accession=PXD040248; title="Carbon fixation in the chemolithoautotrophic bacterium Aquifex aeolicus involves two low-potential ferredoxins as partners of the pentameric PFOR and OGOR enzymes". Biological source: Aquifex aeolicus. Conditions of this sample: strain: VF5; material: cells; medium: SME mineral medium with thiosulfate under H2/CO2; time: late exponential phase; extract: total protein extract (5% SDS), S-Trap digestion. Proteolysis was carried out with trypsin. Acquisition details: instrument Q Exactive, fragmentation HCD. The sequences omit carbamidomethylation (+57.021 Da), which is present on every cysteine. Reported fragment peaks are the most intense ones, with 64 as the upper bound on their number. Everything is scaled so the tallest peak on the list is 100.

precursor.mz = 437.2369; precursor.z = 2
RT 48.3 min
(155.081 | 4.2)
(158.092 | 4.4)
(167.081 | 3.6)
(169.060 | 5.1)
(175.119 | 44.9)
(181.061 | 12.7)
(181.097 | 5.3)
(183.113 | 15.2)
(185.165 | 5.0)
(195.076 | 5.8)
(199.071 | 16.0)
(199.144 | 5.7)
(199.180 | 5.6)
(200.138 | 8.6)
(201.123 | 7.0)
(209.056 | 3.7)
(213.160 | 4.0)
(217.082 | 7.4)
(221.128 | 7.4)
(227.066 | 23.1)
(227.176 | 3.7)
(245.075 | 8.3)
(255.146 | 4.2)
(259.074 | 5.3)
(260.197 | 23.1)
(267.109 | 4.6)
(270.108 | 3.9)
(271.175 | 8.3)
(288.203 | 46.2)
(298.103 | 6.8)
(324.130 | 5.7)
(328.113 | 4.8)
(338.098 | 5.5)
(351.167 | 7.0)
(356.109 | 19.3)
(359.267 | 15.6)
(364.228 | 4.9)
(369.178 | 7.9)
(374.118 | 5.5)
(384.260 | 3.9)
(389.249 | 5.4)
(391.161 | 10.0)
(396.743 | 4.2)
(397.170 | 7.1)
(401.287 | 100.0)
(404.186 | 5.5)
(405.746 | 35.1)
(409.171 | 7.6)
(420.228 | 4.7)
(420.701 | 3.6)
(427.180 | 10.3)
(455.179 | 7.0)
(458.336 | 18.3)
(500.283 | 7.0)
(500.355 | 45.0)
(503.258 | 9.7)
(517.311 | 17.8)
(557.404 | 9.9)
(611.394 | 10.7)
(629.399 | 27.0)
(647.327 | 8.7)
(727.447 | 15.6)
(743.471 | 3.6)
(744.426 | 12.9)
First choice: EDEVLIR (near certain)
Modifications: none; Molecular formula: C37H64N10O14; Precursor mass error: -1.3 ppm; Intensity explained: 51%; Cleavages seen: 6 of 6; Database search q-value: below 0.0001; Source protein: Alcohol dehydrogenase (adh1, O67374); Position in protein: 28-34; Protein's organism: Aquifex aeolicus
Peak labels: 401.287: y3 | 288.203: y2 | 500.355: y4 | 175.119: y1 | 629.399: y5 | 227.066: b2-H2O | 356.109: b3-H2O | 744.426: y6 | 611.394: y5-H2O | 245.075: b2 | 271.175: y2-NH3 | 217.082: a2 | 455.179: b4-H2O | 199.180: internal LI-CO | 374.118: b3 | 185.165: internal VL-CO | 158.092: y1-NH3 | 213.160: internal VL | 384.260: y3-NH3 | 227.176: internal LI
Further peaks fit a co-eluting peptide: EGEVVVLK (2+, m/z 436.76): 260.197: y2 | 359.267: y3 | 458.336: y4 | 557.404: y5 | 743.471: y7